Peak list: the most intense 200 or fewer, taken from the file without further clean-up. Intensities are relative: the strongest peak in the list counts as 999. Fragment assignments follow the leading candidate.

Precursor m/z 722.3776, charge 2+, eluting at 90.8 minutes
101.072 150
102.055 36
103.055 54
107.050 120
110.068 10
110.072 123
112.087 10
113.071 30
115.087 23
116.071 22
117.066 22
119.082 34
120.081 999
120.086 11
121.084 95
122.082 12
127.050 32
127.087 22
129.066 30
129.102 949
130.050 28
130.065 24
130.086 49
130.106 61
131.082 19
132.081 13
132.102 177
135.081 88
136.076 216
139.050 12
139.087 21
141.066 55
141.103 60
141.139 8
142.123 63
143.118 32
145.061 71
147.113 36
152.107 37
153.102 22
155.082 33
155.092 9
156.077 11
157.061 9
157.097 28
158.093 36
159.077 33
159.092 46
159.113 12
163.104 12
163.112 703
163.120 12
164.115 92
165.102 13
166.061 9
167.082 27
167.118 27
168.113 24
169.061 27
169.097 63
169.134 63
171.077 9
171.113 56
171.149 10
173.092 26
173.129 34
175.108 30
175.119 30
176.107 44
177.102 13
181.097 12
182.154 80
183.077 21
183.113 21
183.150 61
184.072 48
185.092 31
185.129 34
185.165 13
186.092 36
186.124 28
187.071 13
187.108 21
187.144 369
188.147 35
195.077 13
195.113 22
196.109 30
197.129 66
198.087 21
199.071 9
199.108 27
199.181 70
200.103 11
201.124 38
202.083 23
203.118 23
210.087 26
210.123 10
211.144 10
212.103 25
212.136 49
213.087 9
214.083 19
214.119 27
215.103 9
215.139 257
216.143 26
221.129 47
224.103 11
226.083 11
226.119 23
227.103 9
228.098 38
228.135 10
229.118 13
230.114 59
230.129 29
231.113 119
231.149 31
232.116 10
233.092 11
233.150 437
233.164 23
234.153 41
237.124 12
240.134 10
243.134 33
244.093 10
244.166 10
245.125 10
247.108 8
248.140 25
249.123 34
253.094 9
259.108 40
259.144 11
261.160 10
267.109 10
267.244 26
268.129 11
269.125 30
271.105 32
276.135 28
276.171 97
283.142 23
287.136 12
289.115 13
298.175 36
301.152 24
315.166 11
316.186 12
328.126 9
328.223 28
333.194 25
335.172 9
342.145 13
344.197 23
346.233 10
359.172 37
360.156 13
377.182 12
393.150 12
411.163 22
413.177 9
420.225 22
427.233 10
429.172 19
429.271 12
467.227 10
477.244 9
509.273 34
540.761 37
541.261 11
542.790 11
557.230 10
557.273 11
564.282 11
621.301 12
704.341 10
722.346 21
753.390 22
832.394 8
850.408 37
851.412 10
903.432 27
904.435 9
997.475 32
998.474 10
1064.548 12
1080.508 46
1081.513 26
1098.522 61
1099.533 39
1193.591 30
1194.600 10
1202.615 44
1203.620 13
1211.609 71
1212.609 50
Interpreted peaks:
imm Q 101.072
imm F 120.081
imm F+i 121.084
y1 132.102
internal-GSG-H2O 184.072
internal-GSG 202.083
y2-H2O 215.139
y2-H2O+i 216.143
y2 233.150
y2+i 234.153
b2-NH3 259.144
internal-GTQ-H2O 269.125
b2 276.171
internal-GTQ 287.136
internal-GSGS 289.115
internal-TLT-H2O 298.175
internal-TLT 316.186
y3-H2O 328.223
b3 333.194
y3 346.233
internal-TQF-H2O 359.172
internal-TQF 377.182
b4 420.225
y4-H2O 429.271
b5 477.244
b11-H2O²⁺ 540.761
b11-H2O²⁺+i 541.261
b6 564.282
b7 621.301
b8-H2O 704.341
b9-H2O 832.394
b9 850.408
b9+i 851.412
b10 997.475
b10+i 998.474
b11-H2O 1080.508
b11-H2O+i 1081.513
b11 1098.522
b11+i 1099.533
b12-H2O 1193.591
b12-H2O+i 1194.600
b12 1211.609
b12+i 1212.609
Candidates:
1. FKGSGSGTQFTLTI	99%
Modifications: none
Precursor mass error: +0.1 ppm
Explained intensity: 33%
Cleavages seen: 11 of 13
Peptide ends: one end was not made by the enzyme
Order not fixed by the main ion series: F1-K2, T8-Q9

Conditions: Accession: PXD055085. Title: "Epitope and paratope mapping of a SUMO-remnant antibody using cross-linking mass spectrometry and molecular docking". This one is from Oryctolagus sp. 'Rabbit_OD'. Sample details: material: purified SUMO-remnant antibody; dose: 1 µg antibody; extract: trypsin digest. The protease here was trypsin. Fragmentation was carried out by HCD.